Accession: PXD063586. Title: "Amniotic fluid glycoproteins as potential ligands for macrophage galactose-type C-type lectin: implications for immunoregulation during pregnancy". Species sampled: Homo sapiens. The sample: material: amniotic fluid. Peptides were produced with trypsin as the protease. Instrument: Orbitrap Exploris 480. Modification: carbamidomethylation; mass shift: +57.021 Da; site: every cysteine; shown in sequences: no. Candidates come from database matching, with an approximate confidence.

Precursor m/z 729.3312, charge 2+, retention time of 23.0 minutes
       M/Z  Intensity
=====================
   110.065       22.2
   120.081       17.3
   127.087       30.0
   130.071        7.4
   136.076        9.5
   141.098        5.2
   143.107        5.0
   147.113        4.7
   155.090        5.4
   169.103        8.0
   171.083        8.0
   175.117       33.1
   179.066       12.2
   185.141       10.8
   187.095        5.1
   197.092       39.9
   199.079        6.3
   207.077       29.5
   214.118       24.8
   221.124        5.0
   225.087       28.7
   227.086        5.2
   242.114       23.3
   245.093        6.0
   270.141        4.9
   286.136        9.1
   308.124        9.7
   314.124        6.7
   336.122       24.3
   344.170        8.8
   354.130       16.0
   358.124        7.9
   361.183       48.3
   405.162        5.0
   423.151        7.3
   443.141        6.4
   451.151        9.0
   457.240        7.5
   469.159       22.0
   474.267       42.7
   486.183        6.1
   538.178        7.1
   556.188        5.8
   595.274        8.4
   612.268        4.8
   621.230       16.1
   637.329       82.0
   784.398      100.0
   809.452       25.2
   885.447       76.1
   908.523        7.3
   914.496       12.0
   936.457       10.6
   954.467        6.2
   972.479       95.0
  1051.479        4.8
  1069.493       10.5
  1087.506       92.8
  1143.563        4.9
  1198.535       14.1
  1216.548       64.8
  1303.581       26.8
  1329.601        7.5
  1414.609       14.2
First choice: [Delta:H(2)C(2)]-QSEDSTFYLGER [70%]; or something unlisted [30%]
Measured neutral mass: 1456.648 Da
Matched peaks:
120.081  imm F
127.087  a1
136.076  imm Y
175.117  y1
214.118  a2
225.087  b2-NH3
242.114  b2
354.130  b3-NH3
361.183  y3
457.240  y4-NH3
469.159  b4-NH3
474.267  y4
486.183  b4
556.188  b5-NH3
637.329  y5
784.398  y6
885.447  y7
954.467  y8-H2O
972.479  y8
1069.493  y9-H2O
1087.506  y9
1198.535  y10-H2O
1216.548  y10
1303.581  y11